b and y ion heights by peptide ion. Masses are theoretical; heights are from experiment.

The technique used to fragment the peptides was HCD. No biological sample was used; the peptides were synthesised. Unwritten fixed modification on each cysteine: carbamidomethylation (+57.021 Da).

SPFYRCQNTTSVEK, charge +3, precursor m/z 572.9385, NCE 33
147.113	20	y1+
185.092	23	b2+
276.155	15	y2+
332.160	5	b3+
375.224	5	y3+
462.256	10	y4+
527.232	4	b8++
563.304	12	y5+
577.756	1	b9++
611.796	11	y10++
628.280	2	b10++
664.351	11	y6+
693.328	53	y11++
766.862	100	y12++
778.394	5	y7+
815.388	12	y13++
939.414	2	b7+
1066.483	1	y9+
1255.552	1	b10+

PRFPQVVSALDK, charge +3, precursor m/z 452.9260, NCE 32
147.113	17	y1+
201.118	5	b3++
249.645	4	b4++
254.161	19	b2+
262.140	47	y2+
267.150	1	y5++
313.674	67	b5++
316.684	1	y6++
363.208	9	b6++
375.224	28	y3+
401.230	34	b3+
446.261	22	y4+
478.774	1	y9++
498.282	4	b4+
533.293	92	y5+
626.341	100	b5+
630.359	2	y11++
632.361	54	y6+
725.409	40	b6+
731.430	22	y7+
824.478	2	b7+
859.488	1	y8+
982.547	1	b9+

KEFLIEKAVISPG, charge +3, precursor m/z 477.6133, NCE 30
173.092	100	y2+
258.145	7	b2+
260.124	9	y3+
405.213	3	b3+
472.277	1	y5+
480.282	5	b8++
518.297	8	b4+
529.816	5	b9++
586.358	2	b10++
629.874	3	b11++
631.381	10	b5+
760.424	5	b6+
888.519	2	b7+
959.556	2	b8+
1058.625	2	b9+

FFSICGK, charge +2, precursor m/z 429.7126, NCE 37
147.113	13	y1+
204.134	27	y2+
295.144	4	b2+
364.165	100	y3+
382.176	1	b3+
477.249	11	y4+
564.281	34	y5+
711.349	8	y6+

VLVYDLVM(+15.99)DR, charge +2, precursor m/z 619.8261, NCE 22
175.119	3	y1+
213.160	78	b2+
290.146	4	y2+
312.228	38	b3+
437.181	12	y3+
464.216	4	y7++
475.292	7	b4+
513.750	42	y8++
536.250	20	y4+
570.292	11	y9++
590.318	7	b5+
649.334	15	y5+
703.403	7	b6+
764.361	39	y6+
802.471	3	b7+
927.424	100	y7+
949.506	2	b8+
1026.492	81	y8+
1064.533	2	b9+
1139.577	4	y9+

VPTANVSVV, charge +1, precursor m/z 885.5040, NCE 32
197.128	10	b2+
217.155	1	y2+
298.176	10	b3+
304.187	2	y3+
369.213	14	b4+
483.256	100	b5+
517.298	1	y5+
582.325	47	b6+
588.335	1	y6+
669.357	22	b7+
768.425	10	b8+
786.436	7	y8+

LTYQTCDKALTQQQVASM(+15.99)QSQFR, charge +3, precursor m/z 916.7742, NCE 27
175.119	5	y1+
215.139	9	b2+
322.187	13	y2+
506.261	10	b4+
535.258	6	y9++
537.278	17	y4+
648.319	6	b11++
665.337	16	y5+
776.377	16	b13++
812.372	11	y6+
840.406	29	b14++
882.366	8	b7+
889.941	13	b15++
899.404	63	y7+
970.441	100	y8+
1069.510	45	y9+
1071.507	11	y18++
1081.498	17	b9+
1122.031	12	y19++
1186.060	8	y20++
1194.582	18	b10+
1197.568	24	y10+
1295.630	13	b11+
1325.627	12	y11+

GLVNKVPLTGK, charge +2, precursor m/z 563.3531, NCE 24
147.113	19	y1+
171.113	25	b2+
204.134	31	y2+
270.181	16	b3+
305.182	14	y3+
384.224	15	b4+
428.766	47	y8++
478.300	85	y9++
512.319	12	b5+
515.319	100	y5+
611.388	52	b6+
614.387	55	y6+
742.482	24	y7+
821.524	10	b8+
856.525	69	y8+
922.572	13	b9+
955.594	20	y9+

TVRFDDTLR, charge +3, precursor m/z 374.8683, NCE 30
175.119	29	y1+
179.116	2	b3++
195.129	1	y3++
201.123	6	b2+
288.203	22	y2+
310.156	1	y5++
310.164	1	b5++
357.224	4	b3+
367.677	1	b6++
389.251	38	y3+
461.741	88	y7++
504.278	23	y4+
511.275	100	y8++
619.305	11	y5+
619.320	11	b5+
734.347	11	b6+
766.373	9	y6+